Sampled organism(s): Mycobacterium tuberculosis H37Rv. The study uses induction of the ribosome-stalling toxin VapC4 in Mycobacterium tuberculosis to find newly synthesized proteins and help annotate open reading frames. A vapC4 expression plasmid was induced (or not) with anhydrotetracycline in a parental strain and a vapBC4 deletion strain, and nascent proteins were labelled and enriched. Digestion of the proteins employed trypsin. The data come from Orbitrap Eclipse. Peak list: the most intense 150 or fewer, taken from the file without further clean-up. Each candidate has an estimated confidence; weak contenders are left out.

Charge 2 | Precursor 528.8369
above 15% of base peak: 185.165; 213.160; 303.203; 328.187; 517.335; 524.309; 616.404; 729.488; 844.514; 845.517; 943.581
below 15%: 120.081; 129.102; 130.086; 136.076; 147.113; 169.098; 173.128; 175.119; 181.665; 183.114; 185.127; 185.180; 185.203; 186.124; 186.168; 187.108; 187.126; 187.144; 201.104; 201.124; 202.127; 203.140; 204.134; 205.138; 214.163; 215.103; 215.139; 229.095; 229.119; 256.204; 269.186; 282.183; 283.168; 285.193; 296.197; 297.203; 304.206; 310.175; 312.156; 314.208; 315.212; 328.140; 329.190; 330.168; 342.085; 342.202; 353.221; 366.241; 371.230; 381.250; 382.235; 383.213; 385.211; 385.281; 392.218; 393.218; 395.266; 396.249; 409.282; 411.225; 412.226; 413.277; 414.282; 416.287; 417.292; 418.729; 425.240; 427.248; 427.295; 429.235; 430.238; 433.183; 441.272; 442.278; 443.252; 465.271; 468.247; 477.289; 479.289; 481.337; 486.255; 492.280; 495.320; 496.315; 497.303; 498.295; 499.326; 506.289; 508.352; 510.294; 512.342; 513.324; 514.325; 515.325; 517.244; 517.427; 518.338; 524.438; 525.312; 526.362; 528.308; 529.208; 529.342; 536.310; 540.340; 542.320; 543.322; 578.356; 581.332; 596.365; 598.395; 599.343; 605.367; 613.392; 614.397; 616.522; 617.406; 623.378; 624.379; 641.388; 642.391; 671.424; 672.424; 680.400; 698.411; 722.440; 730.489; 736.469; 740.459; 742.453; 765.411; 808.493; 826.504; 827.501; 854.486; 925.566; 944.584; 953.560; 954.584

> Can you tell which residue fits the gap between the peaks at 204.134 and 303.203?
A gap of 99.069 fits valine (V), residue mass 99.068.

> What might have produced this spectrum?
{"LVDLVTLVGK": "very strong, 99%"}

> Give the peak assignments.
129.102 y1-H2O, 130.086 y1-NH3, 147.113 y1, 173.128 int. VT-CO, 183.114 int. VT-H2O, 185.165 a2, 186.124 y2-H2O, 187.108 y2-NH3, 187.126 y2-H2O M+1, 187.144 int. TL-CO, 201.124 int. VT, 202.127 int. VT M+1, 204.134 y2, 205.138 y2 M+1, 213.160 b2, 214.163 b2 M+1, 215.103 int. VD, 215.139 int. TL, 229.119 int. DL, 285.193 y3-H2O, 296.197 int. LVT-H2O, 297.203 int. LVT-H2O M+1, 303.203 y3, 304.206 y3 M+1, 310.175 b3-H2O, 314.208 int. LVT, 315.212 int. LVT M+1, 328.187 b3, 329.190 b3 M+1, 371.230 int. TLVG, 413.277 a4, 414.282 a4 M+1, 416.287 y4, 417.292 y4 M+1, 427.295 int. LVTL, 429.235 int. DLVT, 430.238 int. DLVT M+1, 441.272 b4, 442.278 b4 M+1, 499.326 y5-H2O, 512.342 a5, 517.335 y5, 518.338 y5 M+1, 540.340 b5, 598.395 y6-H2O, 613.392 a6, 614.397 a6 M+1, 616.404 y6, 617.406 y6 M+1, 623.378 b6-H2O, 624.379 b6-H2O M+1, 641.388 b6, 642.391 b6 M+1, 729.488 y7, 730.489 y7 M+1, 826.504 y8-H2O, 827.501 y8-H2O M+1, 844.514 y8, 845.517 y8 M+1, 925.566 y9-H2O, 943.581 y9, 944.584 y9 M+1